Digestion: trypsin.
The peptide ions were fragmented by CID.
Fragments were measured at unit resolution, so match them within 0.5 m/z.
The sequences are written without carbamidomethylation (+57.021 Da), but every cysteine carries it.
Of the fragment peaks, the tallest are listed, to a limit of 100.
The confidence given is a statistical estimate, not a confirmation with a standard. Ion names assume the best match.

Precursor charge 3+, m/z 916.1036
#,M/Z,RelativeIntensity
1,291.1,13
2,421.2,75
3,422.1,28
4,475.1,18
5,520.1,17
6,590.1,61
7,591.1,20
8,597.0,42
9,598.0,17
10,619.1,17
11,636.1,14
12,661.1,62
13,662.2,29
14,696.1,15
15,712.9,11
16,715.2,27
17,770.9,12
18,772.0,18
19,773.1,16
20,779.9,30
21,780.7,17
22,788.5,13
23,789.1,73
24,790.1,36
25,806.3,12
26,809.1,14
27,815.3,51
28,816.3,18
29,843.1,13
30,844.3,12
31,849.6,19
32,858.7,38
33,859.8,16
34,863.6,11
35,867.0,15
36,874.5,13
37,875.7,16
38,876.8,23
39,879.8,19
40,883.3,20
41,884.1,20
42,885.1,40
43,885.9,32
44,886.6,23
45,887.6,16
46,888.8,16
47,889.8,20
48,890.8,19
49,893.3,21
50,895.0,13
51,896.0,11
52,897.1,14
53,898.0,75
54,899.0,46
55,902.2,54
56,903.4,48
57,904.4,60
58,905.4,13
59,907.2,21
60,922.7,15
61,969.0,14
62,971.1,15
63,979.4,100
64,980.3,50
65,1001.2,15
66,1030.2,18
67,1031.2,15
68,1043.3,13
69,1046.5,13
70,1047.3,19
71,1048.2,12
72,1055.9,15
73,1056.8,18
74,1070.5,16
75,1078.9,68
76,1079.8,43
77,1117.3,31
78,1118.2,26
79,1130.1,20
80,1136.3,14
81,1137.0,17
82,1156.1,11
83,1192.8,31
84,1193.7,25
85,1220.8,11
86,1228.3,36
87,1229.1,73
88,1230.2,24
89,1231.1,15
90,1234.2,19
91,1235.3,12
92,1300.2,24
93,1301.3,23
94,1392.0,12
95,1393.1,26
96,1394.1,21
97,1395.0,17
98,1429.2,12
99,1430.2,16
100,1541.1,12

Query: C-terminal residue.
Lysine (K)

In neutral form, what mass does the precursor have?
The m/z less the proton mass (1.00728), all multiplied by 3, is 2745.289 Da.

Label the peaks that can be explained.
475.1 = y5, 590.1 = y6 +D, 661.1 = y7 +A, 789.1 = y8 +Q, 902.2 = y9 +L, 1030.2 = y10 +Q, 1117.3 = y11 +S, 809.1 = y16(2+), 1055.9 = y20(2+), 636.1 = b6, 1001.2 = b9 +SDY, 779.9 = b14(2+), 815.3 = b15(2+) +A, 858.7 = b16(2+) +S, 922.7 = b17(2+) +Q, 979.4 = b18(2+) +L, 1043.3 = b19(2+) +Q, 1078.9 = b20(2+) +A, 1136.3 = b21(2+) +D, 1192.8 = b22(2+) +L, 1228.3 = b23(2+) +A, 591.1 = y6 iso1, 662.2 = y7 iso1, 790.1 = y8 iso1, 1031.2 = y10 iso1, 1118.2 = y11 iso1

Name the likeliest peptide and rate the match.
QFGGFVSDYEVAEEASQLQADLAGSK, very high

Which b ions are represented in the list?
b6, b9, b14, b15, b16, b17, b18, b19, b20, b21, b22 and b23.

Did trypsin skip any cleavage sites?
No missed cleavages.

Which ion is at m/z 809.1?
The peak at m/z 809.1 belongs to y16(2+), i.e. the last 16 residues (VAEEASQLQADLAGSK), charge 2+.